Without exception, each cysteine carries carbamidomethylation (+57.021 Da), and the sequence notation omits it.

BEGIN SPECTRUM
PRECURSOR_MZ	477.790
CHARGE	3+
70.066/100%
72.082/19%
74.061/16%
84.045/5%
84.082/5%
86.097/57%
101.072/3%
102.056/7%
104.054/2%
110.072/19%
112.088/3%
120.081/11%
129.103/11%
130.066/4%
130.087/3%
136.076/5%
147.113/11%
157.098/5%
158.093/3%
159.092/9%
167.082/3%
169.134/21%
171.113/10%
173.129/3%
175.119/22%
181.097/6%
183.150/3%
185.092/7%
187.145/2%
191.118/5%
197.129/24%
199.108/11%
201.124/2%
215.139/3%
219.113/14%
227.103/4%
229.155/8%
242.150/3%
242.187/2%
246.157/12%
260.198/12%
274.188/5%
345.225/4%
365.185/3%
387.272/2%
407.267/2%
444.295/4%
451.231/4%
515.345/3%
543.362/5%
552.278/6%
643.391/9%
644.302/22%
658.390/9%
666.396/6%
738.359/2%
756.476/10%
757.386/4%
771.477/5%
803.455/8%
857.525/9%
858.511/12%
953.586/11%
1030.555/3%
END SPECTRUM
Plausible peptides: no reliable match

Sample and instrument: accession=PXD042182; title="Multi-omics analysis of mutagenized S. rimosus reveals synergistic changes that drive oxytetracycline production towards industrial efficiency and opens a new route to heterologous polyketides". Derived from Streptomyces rimosus subsp. rimosus. Conditions of this sample: material: cells. The digestion used trypsin. Mass spectrometer: Q Exactive HF. These are deconvoluted peaks, so an ion of higher charge, the precursor included, can appear at its 1+ m/z.